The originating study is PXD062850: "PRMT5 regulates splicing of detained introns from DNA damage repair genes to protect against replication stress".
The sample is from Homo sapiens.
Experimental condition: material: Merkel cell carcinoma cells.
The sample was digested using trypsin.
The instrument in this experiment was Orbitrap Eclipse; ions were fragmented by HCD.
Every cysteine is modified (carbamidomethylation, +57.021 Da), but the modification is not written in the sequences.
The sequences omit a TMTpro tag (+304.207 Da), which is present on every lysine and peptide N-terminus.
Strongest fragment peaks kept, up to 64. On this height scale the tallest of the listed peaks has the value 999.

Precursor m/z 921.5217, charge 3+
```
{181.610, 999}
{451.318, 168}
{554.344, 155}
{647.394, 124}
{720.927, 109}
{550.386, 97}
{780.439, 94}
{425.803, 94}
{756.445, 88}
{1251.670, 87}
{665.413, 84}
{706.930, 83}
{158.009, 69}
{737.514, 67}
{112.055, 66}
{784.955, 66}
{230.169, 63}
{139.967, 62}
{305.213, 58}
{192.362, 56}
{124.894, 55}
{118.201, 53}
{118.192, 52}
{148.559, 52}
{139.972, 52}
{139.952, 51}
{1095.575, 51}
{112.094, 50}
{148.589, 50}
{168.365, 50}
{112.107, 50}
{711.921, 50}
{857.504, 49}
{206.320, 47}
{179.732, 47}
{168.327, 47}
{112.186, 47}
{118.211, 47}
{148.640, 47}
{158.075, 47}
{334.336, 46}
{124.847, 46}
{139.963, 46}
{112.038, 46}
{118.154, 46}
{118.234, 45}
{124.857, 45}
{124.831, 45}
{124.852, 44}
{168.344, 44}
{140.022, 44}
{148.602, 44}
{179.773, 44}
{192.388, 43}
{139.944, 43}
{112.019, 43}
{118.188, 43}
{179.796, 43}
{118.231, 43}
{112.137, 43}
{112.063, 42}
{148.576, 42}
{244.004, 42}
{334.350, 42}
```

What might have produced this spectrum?
1) KLPCVSFAGVDSLDDVK	0.99

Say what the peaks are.
305.213,intact tag
425.803,b2++
451.318,y1
550.386,y2
554.344,b4++
647.394,b6++
665.413,y3
711.921,b7-H2O++
720.927,b7++
737.514,b1
756.445,b8++
780.439,y4
784.955,b9++
1095.575,y7
1251.670,y9